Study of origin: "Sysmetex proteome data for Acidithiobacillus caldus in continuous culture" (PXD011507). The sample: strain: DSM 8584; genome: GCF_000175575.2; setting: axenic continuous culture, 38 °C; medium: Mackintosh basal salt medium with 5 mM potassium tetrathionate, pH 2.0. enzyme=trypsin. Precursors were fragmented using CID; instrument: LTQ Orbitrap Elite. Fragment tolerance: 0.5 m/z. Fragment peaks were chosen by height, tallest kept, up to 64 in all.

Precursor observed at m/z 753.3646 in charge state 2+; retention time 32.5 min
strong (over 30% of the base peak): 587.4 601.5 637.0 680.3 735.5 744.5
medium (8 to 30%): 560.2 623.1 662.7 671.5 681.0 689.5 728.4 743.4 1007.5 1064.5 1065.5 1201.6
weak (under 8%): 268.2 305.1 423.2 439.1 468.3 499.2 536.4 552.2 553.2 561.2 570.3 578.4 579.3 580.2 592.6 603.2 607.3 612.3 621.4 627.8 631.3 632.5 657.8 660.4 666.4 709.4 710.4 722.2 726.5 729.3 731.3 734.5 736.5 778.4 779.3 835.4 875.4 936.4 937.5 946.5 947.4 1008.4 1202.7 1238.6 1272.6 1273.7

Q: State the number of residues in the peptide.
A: Peptide length = 14 residues.

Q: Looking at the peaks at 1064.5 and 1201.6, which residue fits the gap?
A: Between the peaks lies a gap of 137.1, matching histidine (H), for which the residue mass is 137.1.

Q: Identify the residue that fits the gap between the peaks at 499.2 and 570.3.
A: Subtraction gives 71.1, which matches the residue mass of alanine (A) (71.0).

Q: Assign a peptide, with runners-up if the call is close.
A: [Gln->pyro-Glu]-QRYEAFGTAGHASK
P(correct): 99%

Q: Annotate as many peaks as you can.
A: 268.2 (b2), 305.1 (y3), 499.2 (y5), 553.2 (y6-NH3), 560.2 (b4), 561.2 (b4 isotope), 570.3 (y6), 601.5 (b11^2), 603.2 (a5), 631.3 (b5), 637.0 (b12^2), 671.5 (y7), 680.3 (b13^2), 710.4 (y8-H2O), 728.4 (y8), 729.3 (y8 isotope), 744.5 (precursor-H2O^2), 778.4 (b6), 779.3 (b6 isotope), 835.4 (b7), 875.4 (y9), 936.4 (b8), 937.5 (b8 isotope), 946.5 (y10), 947.4 (y10 isotope), 1007.5 (b9), 1008.4 (b9 isotope), 1064.5 (b10), 1065.5 (b10 isotope), 1201.6 (b11), 1202.7 (b11 isotope), 1238.6 (y12), 1272.6 (b12), 1273.7 (b12 isotope)